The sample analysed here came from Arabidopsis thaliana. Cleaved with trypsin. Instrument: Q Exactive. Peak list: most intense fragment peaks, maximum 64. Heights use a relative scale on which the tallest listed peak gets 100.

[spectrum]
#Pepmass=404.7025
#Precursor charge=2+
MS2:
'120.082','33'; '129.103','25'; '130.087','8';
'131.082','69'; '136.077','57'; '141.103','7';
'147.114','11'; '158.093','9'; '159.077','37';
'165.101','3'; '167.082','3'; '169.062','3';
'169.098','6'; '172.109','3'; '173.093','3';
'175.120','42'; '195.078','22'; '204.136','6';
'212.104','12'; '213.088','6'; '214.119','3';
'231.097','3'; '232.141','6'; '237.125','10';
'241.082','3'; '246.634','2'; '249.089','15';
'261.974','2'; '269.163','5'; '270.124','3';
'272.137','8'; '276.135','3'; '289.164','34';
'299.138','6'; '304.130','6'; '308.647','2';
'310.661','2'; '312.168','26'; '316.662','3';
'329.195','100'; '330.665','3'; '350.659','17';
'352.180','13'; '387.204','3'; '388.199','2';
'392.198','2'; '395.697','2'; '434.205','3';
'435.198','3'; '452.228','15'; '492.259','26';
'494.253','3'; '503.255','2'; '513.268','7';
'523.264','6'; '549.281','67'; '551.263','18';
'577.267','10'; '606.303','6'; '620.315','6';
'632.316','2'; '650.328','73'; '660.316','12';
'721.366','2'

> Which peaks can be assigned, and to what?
{"y1+ +R": 175.120, "y2+ +G": 232.141, "y3+ +P": 329.195, "y4+ +Y": 492.259, "y4++": 246.634, "y5+ +G": 549.281, "y6+ +T": 650.328, "y7+ +A": 721.366, "b2+ +SA": 159.077, "b6+": 577.267, "y1-NH3+": 158.093, "y3-NH3+": 312.168, "y6-H2O+": 632.316, "y6-H2O++": 316.662, "y7-H2O++": 352.180, "b4-H2O+": 299.138, "a2+": 131.082, "prec-H2O++": 395.697, "internal-AT": 173.093, "imm Y": 136.077}

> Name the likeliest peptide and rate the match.
SATGYPGR (near certain, 99%)